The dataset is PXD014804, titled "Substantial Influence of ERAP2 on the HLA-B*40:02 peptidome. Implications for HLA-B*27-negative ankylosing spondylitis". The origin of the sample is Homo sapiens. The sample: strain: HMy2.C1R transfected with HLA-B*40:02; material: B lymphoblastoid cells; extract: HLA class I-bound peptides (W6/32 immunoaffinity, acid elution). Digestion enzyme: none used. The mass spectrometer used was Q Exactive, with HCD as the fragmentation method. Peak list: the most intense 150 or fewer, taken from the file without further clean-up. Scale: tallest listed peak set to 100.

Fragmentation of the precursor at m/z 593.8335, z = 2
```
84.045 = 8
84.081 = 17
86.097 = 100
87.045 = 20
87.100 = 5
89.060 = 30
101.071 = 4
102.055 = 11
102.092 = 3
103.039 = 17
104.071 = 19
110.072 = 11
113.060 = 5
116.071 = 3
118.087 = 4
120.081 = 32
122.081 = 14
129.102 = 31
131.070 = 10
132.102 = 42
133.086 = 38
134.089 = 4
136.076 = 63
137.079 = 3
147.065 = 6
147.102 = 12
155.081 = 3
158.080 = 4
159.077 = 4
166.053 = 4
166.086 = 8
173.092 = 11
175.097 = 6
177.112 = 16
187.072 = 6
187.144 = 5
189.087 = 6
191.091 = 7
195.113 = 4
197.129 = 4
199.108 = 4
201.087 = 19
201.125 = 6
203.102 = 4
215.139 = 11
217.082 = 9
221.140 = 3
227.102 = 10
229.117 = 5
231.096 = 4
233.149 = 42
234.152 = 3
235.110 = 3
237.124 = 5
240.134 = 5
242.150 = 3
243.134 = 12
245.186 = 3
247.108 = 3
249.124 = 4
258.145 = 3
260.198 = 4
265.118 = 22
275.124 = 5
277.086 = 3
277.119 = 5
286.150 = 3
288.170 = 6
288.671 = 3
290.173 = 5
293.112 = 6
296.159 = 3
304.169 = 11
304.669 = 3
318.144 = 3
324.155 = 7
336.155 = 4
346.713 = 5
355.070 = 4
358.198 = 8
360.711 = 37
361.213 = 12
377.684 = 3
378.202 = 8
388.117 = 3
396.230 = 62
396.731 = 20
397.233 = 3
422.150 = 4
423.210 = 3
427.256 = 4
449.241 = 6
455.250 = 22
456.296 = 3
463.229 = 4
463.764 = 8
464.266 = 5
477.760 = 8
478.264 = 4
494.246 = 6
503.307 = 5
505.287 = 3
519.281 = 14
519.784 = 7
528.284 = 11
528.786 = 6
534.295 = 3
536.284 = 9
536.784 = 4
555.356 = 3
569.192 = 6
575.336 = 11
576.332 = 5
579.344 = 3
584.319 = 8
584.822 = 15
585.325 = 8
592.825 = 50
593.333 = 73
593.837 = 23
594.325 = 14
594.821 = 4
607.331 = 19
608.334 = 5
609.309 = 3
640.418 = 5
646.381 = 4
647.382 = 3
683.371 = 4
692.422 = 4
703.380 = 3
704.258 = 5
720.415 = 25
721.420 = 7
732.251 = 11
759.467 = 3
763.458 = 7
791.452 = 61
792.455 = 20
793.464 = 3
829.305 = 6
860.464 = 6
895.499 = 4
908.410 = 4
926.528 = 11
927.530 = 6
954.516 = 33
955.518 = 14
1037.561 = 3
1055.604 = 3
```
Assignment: REHALLAYTL [0.99]
Modified residues: none
Molecular formula: C54H87N15O15
Monoisotopic mass: 1185.6506 Da
Mass error: +1.5 ppm
Intensity explained: 49%
Bond coverage: 8 of 9
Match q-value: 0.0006
Order not shown by the fragments: R1-E2
Peaks accounted for: immonium E-H2O at 84.045, immonium L/I at 86.097, immonium L/I M+1 at 87.100, immonium E at 102.055, immonium H at 110.072, y1 at 132.102, immonium Y at 136.076, immonium Y M+1 at 137.079, y2-H2O at 215.139, y2 at 233.149, y2 M+1 at 234.152, internal-YT-CO at 237.124, internal-YT-H2O at 247.108, internal-YT at 265.118, b2 at 286.150, b5++ at 304.169, b5++ M+1 at 304.669, internal-AYT-H2O at 318.144, internal-AYT at 336.155, b6++ at 360.711, b6++ M+1 at 361.213, y3-H2O at 378.202, b7++ at 396.230, b7++ M+1 at 396.731, b7++ M+2 at 397.233, b3 at 423.210, y4-H2O at 449.241, b8++ at 477.760, b8++ M+1 at 478.264, b4 at 494.246, b9-H2O++ at 519.281, b9-H2O++ M+1 at 519.784, b9++ at 528.284, b9++ M+1 at 528.786, parent-H2O++ at 584.822, parent-H2O++ M+1 at 585.325, parent++ at 593.837, b5 at 607.331, b5 M+1 at 608.334, a6 at 692.422, b6 at 720.415, b6 M+1 at 721.420, a7 at 763.458, b7 at 791.452, b7 M+1 at 792.455, b7 M+2 at 793.464, b8 at 954.516, b8 M+1 at 955.518, b9-H2O at 1037.561